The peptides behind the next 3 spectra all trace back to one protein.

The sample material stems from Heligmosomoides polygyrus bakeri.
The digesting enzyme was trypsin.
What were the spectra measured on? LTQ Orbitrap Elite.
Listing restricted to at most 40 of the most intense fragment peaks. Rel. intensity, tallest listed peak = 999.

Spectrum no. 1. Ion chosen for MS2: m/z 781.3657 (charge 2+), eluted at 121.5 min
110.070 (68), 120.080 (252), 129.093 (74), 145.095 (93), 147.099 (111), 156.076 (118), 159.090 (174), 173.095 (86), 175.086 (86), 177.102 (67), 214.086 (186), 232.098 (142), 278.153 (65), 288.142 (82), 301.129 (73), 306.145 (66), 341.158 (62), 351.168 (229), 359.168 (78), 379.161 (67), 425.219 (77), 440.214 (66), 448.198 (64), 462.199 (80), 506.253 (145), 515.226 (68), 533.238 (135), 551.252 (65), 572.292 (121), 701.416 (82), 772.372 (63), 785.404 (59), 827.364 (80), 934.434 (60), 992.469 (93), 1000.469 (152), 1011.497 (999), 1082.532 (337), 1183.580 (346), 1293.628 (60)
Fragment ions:
278.153 → y2
425.219 → y3
572.292 → y4
785.404 → y6
1011.497 → y8
506.253 → y8²⁺
1082.532 → y9
1183.580 → y10
379.161 → b4
551.252 → b6
462.199 → b5-H2O
533.238 → b6-H2O
351.168 → a4
772.372 → precursor-H2O²⁺
306.145 → int GFT
440.214 → int PENV
120.080 → immonium F
Best candidate: SSGFTAPENVFFMK
Match probability: 90%

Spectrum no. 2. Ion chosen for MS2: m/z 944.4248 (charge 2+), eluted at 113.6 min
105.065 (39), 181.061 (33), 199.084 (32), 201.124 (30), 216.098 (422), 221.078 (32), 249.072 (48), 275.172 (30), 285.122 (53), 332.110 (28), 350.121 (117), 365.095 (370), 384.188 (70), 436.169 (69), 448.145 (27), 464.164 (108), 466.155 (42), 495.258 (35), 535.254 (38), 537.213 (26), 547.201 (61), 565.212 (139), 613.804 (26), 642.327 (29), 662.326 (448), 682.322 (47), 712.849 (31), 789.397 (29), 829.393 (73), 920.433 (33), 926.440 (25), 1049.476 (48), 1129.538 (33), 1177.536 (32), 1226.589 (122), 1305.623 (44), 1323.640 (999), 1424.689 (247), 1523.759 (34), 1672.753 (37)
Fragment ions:
275.172 → y2
535.254 → y4
682.322 → y5
829.393 → y6
1129.538 → y9
1226.589 → y10
613.804 → y10²⁺
1323.640 → y11
662.326 → y11²⁺
1424.689 → y12
712.849 → y12²⁺
1523.759 → y13
1672.753 → y14
216.098 → b2
365.095 → b3
464.164 → b4
565.212 → b5
1305.623 → y11-H2O
547.201 → b5-H2O
436.169 → a4
537.213 → a5
201.124 → int VT
221.078 → int C[+45.9877]V-CO
249.072 → int C[+45.9877]V
332.110 → int C[+45.9877]VT-H2O
350.121 → int C[+45.9877]VT
495.258 → int PPSNV
642.327 → int PPSNVF
Best candidate: SQC[+45.9877]VTPPSNVFFMEQK
Match probability: 99%

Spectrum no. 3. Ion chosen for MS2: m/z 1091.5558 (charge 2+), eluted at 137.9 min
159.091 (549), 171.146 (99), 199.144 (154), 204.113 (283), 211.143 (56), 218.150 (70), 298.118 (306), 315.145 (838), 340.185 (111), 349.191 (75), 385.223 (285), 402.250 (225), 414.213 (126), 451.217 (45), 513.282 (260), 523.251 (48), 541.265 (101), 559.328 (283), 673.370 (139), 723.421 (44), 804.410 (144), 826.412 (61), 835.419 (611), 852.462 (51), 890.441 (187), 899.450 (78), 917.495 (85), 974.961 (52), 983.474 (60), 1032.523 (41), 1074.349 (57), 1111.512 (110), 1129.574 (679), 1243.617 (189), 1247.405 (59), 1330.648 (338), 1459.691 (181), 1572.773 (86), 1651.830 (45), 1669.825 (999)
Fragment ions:
218.150 → y2
349.191 → y3
559.328 → y5
673.370 → y6
804.410 → y7
917.495 → y8
1032.523 → y9
1129.574 → y10
1243.617 → y11
1330.648 → y12
1459.691 → y13
1572.773 → y14
1669.825 → y15
835.419 → y15²⁺
899.450 → y16²⁺
199.144 → b2
385.223 → b3
513.282 → b4
723.421 → b6
852.462 → b7
1651.830 → y15-H2O
826.412 → y15-H2O²⁺
890.441 → y16-H2O²⁺
983.474 → y17-H2O²⁺
211.143 → int PL
315.145 → int WQ
340.185 → int PLE
414.213 → int VWQ
541.265 → int PLESN
159.091 → immonium W
Best candidate: VVWQPLESNPDIMNPLMAK
Match probability: 99%

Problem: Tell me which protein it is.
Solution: Ubiquitin carboxyl-terminal hydrolase (HPBE_LOCUS12333, A0A3P8CUZ9).

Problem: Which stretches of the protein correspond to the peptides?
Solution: VVWQPLESNPDIMNPLMAK (4-22), SQCVTPPSNVFFMEQK (74-89), SSGFTAPENVFFMK (248-261).

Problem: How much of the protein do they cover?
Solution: A total of 49 of 399 residues (12%).